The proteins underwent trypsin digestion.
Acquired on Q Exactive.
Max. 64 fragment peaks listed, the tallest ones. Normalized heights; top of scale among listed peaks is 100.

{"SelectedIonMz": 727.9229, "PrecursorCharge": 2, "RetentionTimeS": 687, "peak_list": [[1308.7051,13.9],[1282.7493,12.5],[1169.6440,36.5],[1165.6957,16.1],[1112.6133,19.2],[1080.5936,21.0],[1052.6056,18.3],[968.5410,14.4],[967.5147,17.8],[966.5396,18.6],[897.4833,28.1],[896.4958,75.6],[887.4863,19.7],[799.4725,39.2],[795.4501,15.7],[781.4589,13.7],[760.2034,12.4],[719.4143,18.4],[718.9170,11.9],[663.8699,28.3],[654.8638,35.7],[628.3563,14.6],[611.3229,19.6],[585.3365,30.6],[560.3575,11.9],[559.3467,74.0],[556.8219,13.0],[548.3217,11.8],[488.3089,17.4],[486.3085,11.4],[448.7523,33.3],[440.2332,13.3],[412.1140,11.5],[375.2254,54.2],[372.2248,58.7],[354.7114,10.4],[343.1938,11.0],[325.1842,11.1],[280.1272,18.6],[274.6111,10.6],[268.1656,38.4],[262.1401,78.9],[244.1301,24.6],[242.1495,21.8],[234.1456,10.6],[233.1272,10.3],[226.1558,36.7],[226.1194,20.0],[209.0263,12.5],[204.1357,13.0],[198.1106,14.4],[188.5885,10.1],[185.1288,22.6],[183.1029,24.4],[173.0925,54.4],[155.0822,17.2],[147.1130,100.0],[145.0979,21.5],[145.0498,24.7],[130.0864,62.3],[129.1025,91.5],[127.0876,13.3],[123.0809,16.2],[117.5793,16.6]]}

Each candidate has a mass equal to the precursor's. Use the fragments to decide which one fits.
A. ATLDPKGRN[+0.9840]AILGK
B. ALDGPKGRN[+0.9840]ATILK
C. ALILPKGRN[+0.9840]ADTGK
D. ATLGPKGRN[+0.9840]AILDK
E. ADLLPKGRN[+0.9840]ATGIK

Pick D, ATLGPKGRN[+0.9840]AILDK.

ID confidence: probable
Assigned peaks: 147.1130 = y1; 262.1401 = y2; 375.2254 = y3; 488.3089 = y4; 559.3467 = y5; 887.4863 = y8; 556.8219 = y10++; 585.3365 = y11++; 1282.7493 = y12; 173.0925 = b2; 343.1938 = b4; 781.4589 = b8; 896.4958 = b9; 448.7523 = b9++; 654.8638 = b13++; 129.1025 = y1-H2O; 130.0864 = y1-NH3; 244.1301 = y2-H2O; 548.3217 = y10-NH3++; 155.0822 = b2-H2O; 268.1656 = b3-H2O; 325.1842 = b4-H2O; 440.2332 = b9-NH3++; 145.0979 = a2; 718.9170 = precursor-H2O++; 719.4143 = precursor-NH3++; 185.1288 = int. AI; 226.1558 = int. PK